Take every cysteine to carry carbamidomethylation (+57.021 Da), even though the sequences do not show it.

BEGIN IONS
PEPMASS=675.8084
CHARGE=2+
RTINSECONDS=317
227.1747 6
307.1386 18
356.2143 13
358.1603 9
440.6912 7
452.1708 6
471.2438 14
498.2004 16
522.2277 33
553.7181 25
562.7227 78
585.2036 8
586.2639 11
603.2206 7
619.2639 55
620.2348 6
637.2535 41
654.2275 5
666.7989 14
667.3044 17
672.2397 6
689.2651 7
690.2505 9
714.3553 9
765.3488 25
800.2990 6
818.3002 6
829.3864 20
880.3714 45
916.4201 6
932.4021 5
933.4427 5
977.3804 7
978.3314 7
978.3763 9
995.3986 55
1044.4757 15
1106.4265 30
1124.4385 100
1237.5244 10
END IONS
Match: LIEDDKN(+0.98)SQCK 99%
Mods: deamidation on N7 | Error: -8.2 ppm | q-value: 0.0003 | Neutral mass: 1349.602 Da
Peaks accounted for:
307.1386: y2 +CK
522.2277: y4 +SQ
637.2535: y5 +N(+0.98)
765.3488: y6 +K
880.3714: y7 +D
440.6912: y7^2
995.3986: y8 +D
498.2004: y8^2
1124.4385: y9 +E
562.7227: y9^2
1237.5244: y10 +I
619.2639: y10^2
227.1747: b2 +LI
356.2143: b3 +E
471.2438: b4 +D
586.2639: b5 +D
714.3553: b6 +K
829.3864: b7 +N(+0.98)
916.4201: b8 +S
1044.4757: b9 +Q
620.2348: y5-17
977.3804: y8-18
978.3763: y8-17
1106.4265: y9-18
553.7181: y9-18^2
666.7989: p-18^2
667.3044: p-18^2 M+1

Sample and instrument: Experimental condition: organism: Macaca fascicularis; material: sperm. Digestion enzyme: trypsin. Mass spectrometer: timsTOF Pro.